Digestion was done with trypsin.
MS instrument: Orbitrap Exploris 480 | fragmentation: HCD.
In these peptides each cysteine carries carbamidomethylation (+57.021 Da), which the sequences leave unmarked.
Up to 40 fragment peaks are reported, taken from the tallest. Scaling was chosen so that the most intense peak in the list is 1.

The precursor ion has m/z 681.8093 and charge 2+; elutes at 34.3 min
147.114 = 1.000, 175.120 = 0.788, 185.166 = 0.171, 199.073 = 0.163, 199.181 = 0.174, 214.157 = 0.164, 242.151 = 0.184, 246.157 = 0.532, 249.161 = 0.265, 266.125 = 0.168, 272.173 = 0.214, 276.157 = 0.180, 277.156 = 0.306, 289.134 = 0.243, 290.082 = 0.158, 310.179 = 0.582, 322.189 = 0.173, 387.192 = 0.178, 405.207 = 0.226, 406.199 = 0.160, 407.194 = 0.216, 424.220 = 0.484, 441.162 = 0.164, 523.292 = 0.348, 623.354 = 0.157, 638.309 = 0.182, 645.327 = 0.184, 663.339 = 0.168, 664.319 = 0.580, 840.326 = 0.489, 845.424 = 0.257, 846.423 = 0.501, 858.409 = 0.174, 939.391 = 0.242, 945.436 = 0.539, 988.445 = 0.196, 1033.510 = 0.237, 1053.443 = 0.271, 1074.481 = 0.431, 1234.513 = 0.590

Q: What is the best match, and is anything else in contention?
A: KCESGYDVNYK, probability 99%

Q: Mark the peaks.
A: 147.114 y1; 289.134 b2; 290.082 internal-CE; 310.179 y2; 407.194 y3-NH3; 424.220 y3; 523.292 y4; 638.309 y5; 840.326 b7; 858.409 y7; 939.391 b8; 945.436 y8; 1053.443 b9; 1074.481 y9; 1234.513 y10

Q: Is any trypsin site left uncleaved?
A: Missed cleavage count: 1; located after K1.

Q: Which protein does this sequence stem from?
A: Cathepsin B (Q9BLI9), residues 212 to 222.